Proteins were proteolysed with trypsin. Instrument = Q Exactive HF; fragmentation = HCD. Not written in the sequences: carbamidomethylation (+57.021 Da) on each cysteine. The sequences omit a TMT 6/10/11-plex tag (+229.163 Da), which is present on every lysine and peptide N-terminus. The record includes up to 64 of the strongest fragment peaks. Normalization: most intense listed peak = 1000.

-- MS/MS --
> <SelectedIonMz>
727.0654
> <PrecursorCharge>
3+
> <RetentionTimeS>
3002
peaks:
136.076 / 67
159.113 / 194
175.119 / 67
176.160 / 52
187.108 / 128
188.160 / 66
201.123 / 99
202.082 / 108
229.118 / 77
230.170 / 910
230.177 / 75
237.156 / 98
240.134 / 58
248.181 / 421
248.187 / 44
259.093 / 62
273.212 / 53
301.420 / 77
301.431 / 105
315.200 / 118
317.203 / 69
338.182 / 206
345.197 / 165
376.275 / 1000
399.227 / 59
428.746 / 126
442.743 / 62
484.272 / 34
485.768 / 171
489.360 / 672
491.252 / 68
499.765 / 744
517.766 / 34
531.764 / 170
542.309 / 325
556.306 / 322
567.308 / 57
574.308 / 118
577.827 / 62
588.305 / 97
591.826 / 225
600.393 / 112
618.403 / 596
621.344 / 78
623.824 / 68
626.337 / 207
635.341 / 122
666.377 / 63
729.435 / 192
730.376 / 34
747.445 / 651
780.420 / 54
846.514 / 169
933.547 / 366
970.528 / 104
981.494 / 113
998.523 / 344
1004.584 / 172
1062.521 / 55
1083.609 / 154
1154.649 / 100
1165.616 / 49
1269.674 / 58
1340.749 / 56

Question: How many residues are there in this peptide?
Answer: Residue count: 15.

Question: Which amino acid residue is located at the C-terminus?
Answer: The residue is lysine (K).

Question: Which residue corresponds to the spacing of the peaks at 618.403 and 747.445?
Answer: The two peaks differ by 129.042; this matches glutamate (E), residue mass 129.043.

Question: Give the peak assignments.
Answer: y1 +K (376.275) | y2 +L (489.360) | y3 +E (618.403) | y4 +E (747.445) | y5 +V (846.514) | y6 +S (933.547) | y7 +A (1004.584) | b1 +D (345.197) | b7 (1062.521) | b7 2+ (531.764) | b8 2+ +L (588.305) | b9 2+ +A (623.824) | y3-H2O (600.393) | y4-H2O (729.435) | b2-NH3 (484.272) | b4-NH3 (730.376) | b7-CH4SO (998.523) | b10-CH4SO (1269.674) | a1 (317.203) | intact tag (230.170)

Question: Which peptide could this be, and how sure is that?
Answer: DRM(ox)VNSNLASVEELK
Posterior probability: 0.99